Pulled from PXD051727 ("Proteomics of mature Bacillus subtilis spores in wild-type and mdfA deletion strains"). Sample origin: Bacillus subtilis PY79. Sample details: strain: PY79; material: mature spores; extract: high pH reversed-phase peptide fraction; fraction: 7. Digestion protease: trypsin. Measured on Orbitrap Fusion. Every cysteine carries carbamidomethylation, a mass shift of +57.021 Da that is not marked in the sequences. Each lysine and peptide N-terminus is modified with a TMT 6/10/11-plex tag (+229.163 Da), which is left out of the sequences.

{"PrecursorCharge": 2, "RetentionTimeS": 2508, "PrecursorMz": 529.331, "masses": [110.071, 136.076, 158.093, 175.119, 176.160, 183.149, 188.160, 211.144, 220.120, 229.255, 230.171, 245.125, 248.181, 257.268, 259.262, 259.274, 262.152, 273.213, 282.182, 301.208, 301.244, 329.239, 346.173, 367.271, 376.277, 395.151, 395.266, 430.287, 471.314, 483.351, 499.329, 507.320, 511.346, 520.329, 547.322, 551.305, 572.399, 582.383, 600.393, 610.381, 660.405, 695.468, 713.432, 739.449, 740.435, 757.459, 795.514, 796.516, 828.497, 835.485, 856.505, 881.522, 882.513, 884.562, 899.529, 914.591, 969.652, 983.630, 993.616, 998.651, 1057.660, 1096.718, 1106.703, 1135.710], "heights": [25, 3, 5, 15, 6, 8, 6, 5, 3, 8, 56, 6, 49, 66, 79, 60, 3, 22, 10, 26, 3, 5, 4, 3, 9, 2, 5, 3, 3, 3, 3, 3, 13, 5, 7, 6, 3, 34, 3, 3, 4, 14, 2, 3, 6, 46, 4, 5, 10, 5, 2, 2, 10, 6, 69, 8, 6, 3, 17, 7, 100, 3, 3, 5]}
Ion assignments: y1 +R = 175.119; y2 +S = 262.152; y5 +ALT = 547.322; y6 +I = 660.405; y7 +P = 757.459; b1 +A = 301.208; b3 +PI = 511.346; b4 +A = 582.383; b5 +L = 695.468; b6 +T = 796.516; y1-NH3 = 158.093; y2-NH3 = 245.125; y3-NH3 = 346.173; y7-H2O = 739.449; y7-NH3 = 740.435; a1 = 273.213; a3 = 483.351; precursor-H2O^2+ = 520.329; precursor = 1057.660; internal PIA = 282.182; internal PIAL = 395.266; intact tag = 230.171
Rank 1: APIALTSR
Match probability: 0.99
Other contenders: none in contention
Modified residues: only the fixed ones
Theoretical neutral mass: 1056.6494 Da
Bond coverage: 7 of 7
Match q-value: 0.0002
Residues the ladder does not order: none